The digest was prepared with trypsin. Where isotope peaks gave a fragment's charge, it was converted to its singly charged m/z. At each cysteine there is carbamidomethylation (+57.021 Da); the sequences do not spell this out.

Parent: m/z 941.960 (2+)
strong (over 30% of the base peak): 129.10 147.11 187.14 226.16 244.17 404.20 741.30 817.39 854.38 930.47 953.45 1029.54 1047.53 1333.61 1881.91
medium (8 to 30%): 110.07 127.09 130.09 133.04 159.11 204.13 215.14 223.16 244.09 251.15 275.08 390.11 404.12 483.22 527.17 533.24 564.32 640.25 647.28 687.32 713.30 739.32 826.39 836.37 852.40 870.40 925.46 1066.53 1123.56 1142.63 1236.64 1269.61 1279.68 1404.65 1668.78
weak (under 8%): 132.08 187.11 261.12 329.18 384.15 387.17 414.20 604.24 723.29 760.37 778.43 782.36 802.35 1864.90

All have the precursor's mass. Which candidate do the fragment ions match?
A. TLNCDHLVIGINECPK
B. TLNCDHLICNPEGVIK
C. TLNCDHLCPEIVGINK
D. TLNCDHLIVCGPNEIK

(A)
The b and y ions that match come to 21 for A, 10 for B, 10 for C and 12 for D.

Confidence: firm, 99%
Ion assignments: 110.07 is immonium H | 129.10 is y(1)-H2O | 130.09 is y(1)-NH3 | 133.04 is immonium C(cam) | 147.11 is y(1) | 187.14 is a(2) | 215.14 is b(2) | 223.16 is int(HL-CO) | 226.16 is y(2)-H2O | 244.09 is int(NE) | 244.17 is y(2) | 251.15 is int(HL) | 275.08 is int(NC) | 329.18 is b(3) | 387.17 is y(3)-NH3 | 390.11 is int(NCD) | 404.12 is int(NEC) | 404.20 is y(3) | 414.20 is int(GINE) | 527.17 is int(NCDH) | 533.24 is y(4) | 604.24 is b(5) | 647.28 is y(5) | 713.30 is a(6) | 723.29 is b(6)-H2O | 741.30 is b(6) | 760.37 is y(6) | 817.39 is y(7) | 826.39 is y(14)-NH3++ | 836.37 is b(7)-H2O | 854.38 is b(7) | 925.46 is a(8) | 930.47 is y(8) | 953.45 is b(8) | 1029.54 is y(9) | 1066.53 is b(9) | 1123.56 is b(10) | 1142.63 is y(10) | 1236.64 is b(11) | 1279.68 is y(11) | 1668.78 is y(14)